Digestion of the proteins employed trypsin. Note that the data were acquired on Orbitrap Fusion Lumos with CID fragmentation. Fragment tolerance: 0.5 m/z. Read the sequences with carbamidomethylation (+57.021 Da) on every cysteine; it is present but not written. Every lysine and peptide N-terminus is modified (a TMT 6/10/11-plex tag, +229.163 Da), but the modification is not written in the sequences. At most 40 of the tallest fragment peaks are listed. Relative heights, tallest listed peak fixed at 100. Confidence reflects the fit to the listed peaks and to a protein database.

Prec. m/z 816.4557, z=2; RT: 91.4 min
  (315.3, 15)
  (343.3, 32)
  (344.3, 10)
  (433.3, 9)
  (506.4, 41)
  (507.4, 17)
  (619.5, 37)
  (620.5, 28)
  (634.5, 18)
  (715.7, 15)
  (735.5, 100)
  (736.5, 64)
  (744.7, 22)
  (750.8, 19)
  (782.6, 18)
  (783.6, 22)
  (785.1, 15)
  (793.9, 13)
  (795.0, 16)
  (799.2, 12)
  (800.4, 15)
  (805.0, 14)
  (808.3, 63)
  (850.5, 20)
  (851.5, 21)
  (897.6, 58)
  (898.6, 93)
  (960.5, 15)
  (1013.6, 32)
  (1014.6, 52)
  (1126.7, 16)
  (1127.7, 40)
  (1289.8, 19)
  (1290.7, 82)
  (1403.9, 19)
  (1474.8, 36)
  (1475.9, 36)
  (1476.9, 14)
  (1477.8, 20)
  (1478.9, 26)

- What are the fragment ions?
  a1 315.3, b1 343.3, y2 433.3, b2 506.4, b2 isotope 507.4, b3 619.5, y4 634.5, y5 735.5, b4 782.6, y6 850.5, b5 897.6, y7 1013.6, y8 1126.7, y9 1289.8

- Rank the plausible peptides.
  IYLYDTSNGK
Posterior probability: 99%

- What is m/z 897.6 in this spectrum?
  For m/z 897.6, the assignment is b5: the first 5 residues (IYLYD), charge 1+.

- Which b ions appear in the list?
  b1, b2, b3, b4 and b5.

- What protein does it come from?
  Tudor and KH domain-containing protein (TDRKH, Q9Y2W6), residues 469 to 478.